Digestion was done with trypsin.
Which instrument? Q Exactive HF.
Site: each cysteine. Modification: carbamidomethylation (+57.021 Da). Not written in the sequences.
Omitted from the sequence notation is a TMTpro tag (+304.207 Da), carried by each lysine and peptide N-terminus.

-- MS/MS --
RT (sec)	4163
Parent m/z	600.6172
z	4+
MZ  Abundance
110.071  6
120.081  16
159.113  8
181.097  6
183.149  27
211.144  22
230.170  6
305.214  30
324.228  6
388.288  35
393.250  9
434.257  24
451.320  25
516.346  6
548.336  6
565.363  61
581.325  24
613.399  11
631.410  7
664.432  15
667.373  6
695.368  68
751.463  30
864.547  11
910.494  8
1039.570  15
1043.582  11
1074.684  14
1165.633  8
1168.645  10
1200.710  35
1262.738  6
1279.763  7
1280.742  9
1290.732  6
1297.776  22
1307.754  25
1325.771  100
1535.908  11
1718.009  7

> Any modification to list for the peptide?
No, none to report.

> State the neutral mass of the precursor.
The m/z less the proton mass (1.00728), all multiplied by 4, is 2398.440 Da.

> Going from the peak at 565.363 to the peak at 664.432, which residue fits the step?
The difference is 99.069, which corresponds to valine (V), residue mass 99.068.

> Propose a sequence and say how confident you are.
EFNPTKPLLSVNK
Estimated probability: 99%
Close rivals: none

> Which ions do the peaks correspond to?
451.320: y1
565.363: y2
664.432: y3
751.463: y4
864.547: y5
1074.684: y7
434.257: b1
581.325: b2
695.368: b3
1325.771: b6
1535.908: b8
548.336: y2-NH3
1307.754: b6-H2O
1718.009: b10-H2O
667.373: a3
1297.776: a6
183.149: internal PL-CO
211.144: internal PL
324.228: internal PLL
613.399: internal PTK-H2O
631.410: internal PTK
120.081: Imm-F
305.214: intact tag

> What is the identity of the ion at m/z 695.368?
m/z 695.368 is labelled b3, which refers to the first 3 residues (EFN), charge 1+.

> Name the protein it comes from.
Ataxin 2-like (Atxn2l, A0A0G2JYE0), residues 662 to 674 (shared; other genes: 1).

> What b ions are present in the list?
b1, b2, b3, b6 and b8.